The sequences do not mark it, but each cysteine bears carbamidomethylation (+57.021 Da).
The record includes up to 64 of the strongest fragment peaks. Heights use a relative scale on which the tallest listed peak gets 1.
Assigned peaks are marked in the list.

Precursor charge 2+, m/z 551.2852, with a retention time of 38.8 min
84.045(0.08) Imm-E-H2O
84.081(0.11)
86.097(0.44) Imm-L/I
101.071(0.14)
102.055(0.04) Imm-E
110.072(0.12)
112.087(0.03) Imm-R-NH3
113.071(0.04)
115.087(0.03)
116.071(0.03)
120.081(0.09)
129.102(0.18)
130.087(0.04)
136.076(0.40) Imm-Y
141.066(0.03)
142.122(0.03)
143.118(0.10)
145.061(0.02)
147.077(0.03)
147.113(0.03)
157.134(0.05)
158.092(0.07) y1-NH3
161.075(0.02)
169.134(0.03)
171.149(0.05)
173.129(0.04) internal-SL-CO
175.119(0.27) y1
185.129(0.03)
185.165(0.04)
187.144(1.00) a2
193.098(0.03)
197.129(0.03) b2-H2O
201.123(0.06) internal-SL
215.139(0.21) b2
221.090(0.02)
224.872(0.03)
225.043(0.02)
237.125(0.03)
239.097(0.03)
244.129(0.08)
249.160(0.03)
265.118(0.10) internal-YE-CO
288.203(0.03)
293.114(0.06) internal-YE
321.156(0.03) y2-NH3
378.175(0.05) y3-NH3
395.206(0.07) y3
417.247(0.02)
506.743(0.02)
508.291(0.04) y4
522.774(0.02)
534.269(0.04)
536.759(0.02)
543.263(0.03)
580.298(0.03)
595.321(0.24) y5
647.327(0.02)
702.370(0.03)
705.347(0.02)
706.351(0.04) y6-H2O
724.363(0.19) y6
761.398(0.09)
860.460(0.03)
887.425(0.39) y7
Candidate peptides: {"TLYESLGYR": 0.99}
Modifications: none
Chemical formula: C50H76N12O16
Matched intensity: 67%
Bonds covered: 6 of 8
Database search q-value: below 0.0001
Taxon: Streptomyces peucetius

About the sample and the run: The material is from Streptomyces peucetius subsp. caesius. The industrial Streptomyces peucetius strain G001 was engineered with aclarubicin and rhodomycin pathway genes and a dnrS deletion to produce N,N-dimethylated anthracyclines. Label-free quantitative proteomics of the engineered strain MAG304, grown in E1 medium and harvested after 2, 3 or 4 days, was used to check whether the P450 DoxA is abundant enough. Proteolysis was carried out with trypsin. The instrument in this experiment was Q Exactive HF; ions were fragmented by HCD.